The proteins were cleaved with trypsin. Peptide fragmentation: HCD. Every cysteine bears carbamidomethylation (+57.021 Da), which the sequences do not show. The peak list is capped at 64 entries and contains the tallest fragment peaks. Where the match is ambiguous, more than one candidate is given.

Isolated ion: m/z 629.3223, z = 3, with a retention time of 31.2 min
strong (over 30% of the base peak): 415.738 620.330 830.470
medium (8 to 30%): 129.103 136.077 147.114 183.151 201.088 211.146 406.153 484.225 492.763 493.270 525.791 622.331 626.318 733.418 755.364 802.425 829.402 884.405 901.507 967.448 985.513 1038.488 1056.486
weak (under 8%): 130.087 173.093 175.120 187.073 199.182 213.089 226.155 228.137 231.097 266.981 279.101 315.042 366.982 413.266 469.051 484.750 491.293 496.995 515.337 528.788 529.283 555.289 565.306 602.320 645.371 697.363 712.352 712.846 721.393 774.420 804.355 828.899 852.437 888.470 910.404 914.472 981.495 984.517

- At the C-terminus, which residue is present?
  That is lysine (K).

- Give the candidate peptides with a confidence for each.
    KPAEQ(deam)AEETAPIEATATK, 0.99

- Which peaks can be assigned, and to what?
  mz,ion
147.114,y1
620.330,y6
733.418,y7
830.470,y8
415.738,y8++
901.507,y9
226.155,b2
626.318,b6
755.364,b7
884.405,b8
1056.486,b10
129.103,y1-H2O
130.087,y1-NH3
602.320,y6-H2O
493.270,y10-NH3++
967.448,b9-H2O
484.225,b9-H2O++
1038.488,b10-H2O
173.093,internal TA
183.151,internal PI-CO
201.088,internal AE
211.146,internal PI
213.089,internal ET-H2O
231.097,internal ET

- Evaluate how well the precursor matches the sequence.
  A theoretical m/z of 629.3178 puts the error at +7.1 ppm.

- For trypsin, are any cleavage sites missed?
  Zero.